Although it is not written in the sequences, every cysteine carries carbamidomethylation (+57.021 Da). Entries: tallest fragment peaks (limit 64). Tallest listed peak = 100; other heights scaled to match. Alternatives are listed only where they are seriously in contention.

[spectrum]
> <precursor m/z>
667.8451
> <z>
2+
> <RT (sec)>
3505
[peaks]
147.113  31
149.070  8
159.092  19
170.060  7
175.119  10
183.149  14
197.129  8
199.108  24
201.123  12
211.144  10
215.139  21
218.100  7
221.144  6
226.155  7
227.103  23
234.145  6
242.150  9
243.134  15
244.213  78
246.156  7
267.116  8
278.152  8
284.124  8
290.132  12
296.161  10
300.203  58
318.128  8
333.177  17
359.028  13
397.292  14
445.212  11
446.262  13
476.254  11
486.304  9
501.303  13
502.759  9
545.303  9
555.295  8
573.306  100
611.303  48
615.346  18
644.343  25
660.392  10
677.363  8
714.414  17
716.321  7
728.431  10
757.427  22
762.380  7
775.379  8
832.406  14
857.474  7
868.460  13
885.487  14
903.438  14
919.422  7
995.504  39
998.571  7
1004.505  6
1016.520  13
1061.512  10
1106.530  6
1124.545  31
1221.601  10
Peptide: LPEGYDTIIGEK
How sure: 99%
Close rivals: none close
Formula: C60H95N13O21
Explained intensity: 23%
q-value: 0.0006
Precursor neutral mass: 1333.676 Da
Residues the ladder does not order: G4-D6, T7-I8, G10-E11
Labelled peaks: y1 at 147.113, a2 at 183.149, b2 at 211.144, int. PEG at 284.124, y3 at 333.177, y4 at 446.262, y11^2 at 611.303, y6 at 660.392, y9 at 995.504, y10-H2O at 1106.530, y10 at 1124.545, y11 at 1221.601

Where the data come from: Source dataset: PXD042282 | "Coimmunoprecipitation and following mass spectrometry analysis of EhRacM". Species: Entamoeba histolytica HM-1:IMSS. The sample: strain: HM-1:IMSS; material: trophozoites; genotype: empty vector (pEhEx-HA mock); treatment: DSP crosslinking; medium: BIS medium; extract: anti-HA co-immunoprecipitation eluate. The sample was digested using trypsin. Instrument = Orbitrap Fusion Lumos.